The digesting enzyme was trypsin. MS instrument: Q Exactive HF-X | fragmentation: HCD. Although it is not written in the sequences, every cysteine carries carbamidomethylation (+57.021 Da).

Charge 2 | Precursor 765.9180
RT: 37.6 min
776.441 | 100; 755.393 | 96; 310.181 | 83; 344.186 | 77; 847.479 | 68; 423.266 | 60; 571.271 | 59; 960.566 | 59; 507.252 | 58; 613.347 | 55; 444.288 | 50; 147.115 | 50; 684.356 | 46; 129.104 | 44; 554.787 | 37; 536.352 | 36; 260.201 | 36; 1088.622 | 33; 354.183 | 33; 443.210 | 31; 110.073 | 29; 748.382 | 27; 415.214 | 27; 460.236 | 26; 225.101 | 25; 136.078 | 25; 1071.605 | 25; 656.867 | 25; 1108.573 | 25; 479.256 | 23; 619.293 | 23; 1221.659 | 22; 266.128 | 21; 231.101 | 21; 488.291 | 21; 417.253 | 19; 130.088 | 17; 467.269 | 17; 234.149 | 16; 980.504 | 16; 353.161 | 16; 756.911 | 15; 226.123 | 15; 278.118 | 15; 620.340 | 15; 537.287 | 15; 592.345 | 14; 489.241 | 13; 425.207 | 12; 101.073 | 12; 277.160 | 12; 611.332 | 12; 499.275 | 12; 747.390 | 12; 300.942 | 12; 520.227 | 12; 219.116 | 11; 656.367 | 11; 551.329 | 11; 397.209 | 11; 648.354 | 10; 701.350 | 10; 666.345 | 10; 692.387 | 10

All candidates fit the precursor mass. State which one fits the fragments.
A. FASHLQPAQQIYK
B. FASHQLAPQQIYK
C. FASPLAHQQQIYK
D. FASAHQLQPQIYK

Best fit: B
Matched ions (b and y): 15 for A, 19 for B, 11 for C and 13 for D.

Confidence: 99%
Annotation: imm Q (101.07), imm H (110.07), y1-H2O (129.10), y1-NH3 (130.09), imm Y (136.08), y1 (147.12), b2 (219.12), internal SH (225.10), internal PQ (226.12), internal HQ (266.13), internal IY (277.16), y2 (310.18), internal SHQ (353.16), internal PQQ (354.18), a4 (415.21), y3 (423.27), b4 (443.21), internal PQQI (467.27), y4 (551.33), b10(2+) (554.79), b5 (571.27), b11(2+) (611.33), y10(2+) (613.35), y11-NH3(2+) (648.35), y11(2+) (656.87), b6-H2O (666.35), b6 (684.36), y12(2+) (692.39), b7 (755.39), parent-H2O(2+) (756.91), y6 (776.44), y7 (847.48), y8 (960.57), b9 (980.50), y9-NH3 (1071.61), y9 (1088.62), b10 (1108.57), b11 (1221.66)